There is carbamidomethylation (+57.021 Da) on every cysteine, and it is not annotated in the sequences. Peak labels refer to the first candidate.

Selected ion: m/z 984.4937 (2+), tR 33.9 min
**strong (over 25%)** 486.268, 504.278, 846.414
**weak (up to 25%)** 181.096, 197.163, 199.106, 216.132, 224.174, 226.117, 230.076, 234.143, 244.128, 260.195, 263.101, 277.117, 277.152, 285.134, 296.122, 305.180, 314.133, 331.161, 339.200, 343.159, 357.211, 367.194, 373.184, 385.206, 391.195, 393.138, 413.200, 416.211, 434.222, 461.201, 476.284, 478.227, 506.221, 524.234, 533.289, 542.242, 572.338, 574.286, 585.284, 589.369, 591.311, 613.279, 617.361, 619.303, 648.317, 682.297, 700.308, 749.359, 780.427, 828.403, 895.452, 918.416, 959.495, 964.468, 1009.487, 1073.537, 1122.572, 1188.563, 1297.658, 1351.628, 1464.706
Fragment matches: y(2) at 234.143, y(3) at 305.180, y(4) at 434.222, y(5) at 533.289, y(6) at 648.317, y(7) at 749.359, y(8) at 846.414, y(9) at 959.495, y(10) at 1073.537, y(11) at 1188.563, y(12) at 1351.628, y(13) at 1464.706, b(2) at 263.101, b(3) at 391.195, b(4) at 504.278, b(5) at 617.361, b(6) at 780.427, b(7) at 895.452, b(8) at 1009.487, b(9) at 1122.572, y(2)-H2O at 216.132, y(4)-H2O at 416.211, y(8)-H2O at 828.403, b(3)-H2O at 373.184, b(4)-H2O at 486.268, a(4) at 476.284, a(5) at 589.369, int. PT-H2O at 181.096, int. PT at 199.106, int. DN at 230.076, int. DK at 244.128, int. IY at 277.152, int. PTD-H2O at 296.122, int. PTD at 314.133, int. DNI at 343.159, int. DKI at 357.211, int. YDN at 393.138, int. PTDV at 413.200, int. IYDN at 506.221, int. PTDVE at 542.242, int. PTDVEA at 613.279
Sequence: FDKIIYDNIPTDVEASK - very strong, 99%
Formula: C89H138N20O30
Monoisotopic mass: 1966.9888 Da
Matched intensity: 84%
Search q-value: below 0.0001
From protein: Xaa-Pro aminopeptidase (Fjoh_0276, A5FN99)
Residues: 150-166
Measured neutral mass: 1966.973 Da
Residues the ladder does not order: F1-D2, S16-K17

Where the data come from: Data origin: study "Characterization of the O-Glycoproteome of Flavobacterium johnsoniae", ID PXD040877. Source organism: Flavobacterium johnsoniae UW101. The sample: strain: UW101; material: soluble fraction; extract: SDS-PAGE gel bands, trypsin digest. Proteins were cut into peptides with trypsin. The peptides were measured on Orbitrap Fusion Lumos.